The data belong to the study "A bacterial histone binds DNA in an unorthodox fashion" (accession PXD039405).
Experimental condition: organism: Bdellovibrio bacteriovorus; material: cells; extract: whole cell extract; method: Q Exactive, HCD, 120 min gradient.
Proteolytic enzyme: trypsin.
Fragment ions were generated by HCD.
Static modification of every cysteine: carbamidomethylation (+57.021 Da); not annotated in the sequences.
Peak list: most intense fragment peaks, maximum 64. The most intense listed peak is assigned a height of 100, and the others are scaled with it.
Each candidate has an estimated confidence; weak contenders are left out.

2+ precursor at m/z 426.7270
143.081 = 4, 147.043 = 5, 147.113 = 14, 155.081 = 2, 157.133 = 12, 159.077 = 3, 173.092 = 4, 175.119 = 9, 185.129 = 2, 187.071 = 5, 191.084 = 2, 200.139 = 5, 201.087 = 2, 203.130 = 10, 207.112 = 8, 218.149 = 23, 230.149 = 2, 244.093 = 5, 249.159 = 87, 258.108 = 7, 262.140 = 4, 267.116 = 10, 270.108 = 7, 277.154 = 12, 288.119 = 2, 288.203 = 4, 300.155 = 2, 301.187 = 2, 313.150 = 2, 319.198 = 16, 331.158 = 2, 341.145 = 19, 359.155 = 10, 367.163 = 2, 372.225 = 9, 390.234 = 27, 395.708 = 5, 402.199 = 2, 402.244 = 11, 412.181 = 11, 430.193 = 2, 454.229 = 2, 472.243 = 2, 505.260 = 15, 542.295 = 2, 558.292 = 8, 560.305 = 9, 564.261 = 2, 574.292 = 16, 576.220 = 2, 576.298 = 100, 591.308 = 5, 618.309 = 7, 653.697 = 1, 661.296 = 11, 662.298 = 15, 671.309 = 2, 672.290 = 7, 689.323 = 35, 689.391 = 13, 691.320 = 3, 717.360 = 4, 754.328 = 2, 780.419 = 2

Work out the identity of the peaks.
{"y1+": 147.113, "y2+": 218.149, "y3+": 319.198, "y4+": 390.234, "y5+": 505.260, "y6+": 576.298, "b2+": 277.154, "y2-H2O+": 200.139, "y3-H2O+": 301.187, "y4-H2O+": 372.225, "y6-H2O+": 558.292, "a2+": 249.159, "internal-AT-H2O": 155.081, "internal-LA-CO": 157.133, "internal-AD-CO": 159.077, "internal-AT": 173.092, "internal-LA": 185.129, "internal-AD": 187.071, "internal-ADA": 258.108, "internal-DAT-H2O": 270.108, "internal-DAT": 288.119, "internal-LAD": 300.155, "internal-ADAT": 359.155}

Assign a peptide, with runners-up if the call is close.
YLADATAK, probability 99%

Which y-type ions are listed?
y1, y2, y3, y4, y5 and y6.

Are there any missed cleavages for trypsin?
It has none.

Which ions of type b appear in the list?
b2.

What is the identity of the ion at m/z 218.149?
The peak at m/z 218.149 belongs to y2+, i.e. the last 2 residues (AK), charge 1+.